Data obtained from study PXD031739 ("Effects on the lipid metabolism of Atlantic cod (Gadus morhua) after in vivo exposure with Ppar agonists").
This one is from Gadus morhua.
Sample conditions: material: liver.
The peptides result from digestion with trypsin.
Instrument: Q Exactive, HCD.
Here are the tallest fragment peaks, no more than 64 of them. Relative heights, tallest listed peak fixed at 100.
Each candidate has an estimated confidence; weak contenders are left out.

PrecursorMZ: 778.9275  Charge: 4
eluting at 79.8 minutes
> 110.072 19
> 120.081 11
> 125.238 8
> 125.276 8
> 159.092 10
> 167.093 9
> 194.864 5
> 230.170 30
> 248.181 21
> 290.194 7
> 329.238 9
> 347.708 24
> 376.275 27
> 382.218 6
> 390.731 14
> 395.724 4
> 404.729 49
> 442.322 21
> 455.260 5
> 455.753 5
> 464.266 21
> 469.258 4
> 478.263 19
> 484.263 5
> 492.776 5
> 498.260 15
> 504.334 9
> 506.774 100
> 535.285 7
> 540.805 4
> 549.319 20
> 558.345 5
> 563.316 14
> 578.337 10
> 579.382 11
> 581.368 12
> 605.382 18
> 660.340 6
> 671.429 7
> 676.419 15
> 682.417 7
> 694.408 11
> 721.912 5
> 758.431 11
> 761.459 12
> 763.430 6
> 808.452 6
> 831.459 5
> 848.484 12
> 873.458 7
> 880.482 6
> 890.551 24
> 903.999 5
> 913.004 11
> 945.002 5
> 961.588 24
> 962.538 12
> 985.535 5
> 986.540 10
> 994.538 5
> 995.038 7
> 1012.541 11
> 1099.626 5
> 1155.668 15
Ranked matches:
  (tmt)-VIHDNFGIVEGLM(ox)STVH(cam)AITATQK(tmt): 0.90
Mods: a TMT 6/10/11-plex tag on the N-terminus, oxidation on M13, carbamidomethylation on H17 and a TMT 6/10/11-plex tag on K24
Molecular formula: C132[13C]8H228N34[15N]2O41S
Calculated monoisotopic mass: 3111.6793 Da
Precursor mass error: +0.5 ppm
Bond coverage: 18 of 23
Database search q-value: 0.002
Peaks accounted for:
506.774	b7++
404.729	b5++
230.170	whole tag
376.275	y1+
347.708	b4++
890.551	y6+
961.588	y7+
442.322	b2+
110.072	Imm-H
478.263	b6++
605.382	y3+
676.419	y4+
1155.668	y8+
498.260	b7-NH3++
563.316	b8++
848.484	y14-CH4SO++
962.538	y16-CH4SO++
120.081	Imm-F
1012.541	b7+
579.382	b3+
694.408	b4+
913.004	y15-CH4SO++
578.337	y8++
329.238	b1+
504.334	y2+
290.194	b3++
995.038	y16++ 13C
880.482	y14++
808.452	b5+
985.535	y16-H2O++
721.912	y11++
945.002	y15++
994.538	y16++
395.724	b5-H2O++
469.258	b6-H2O++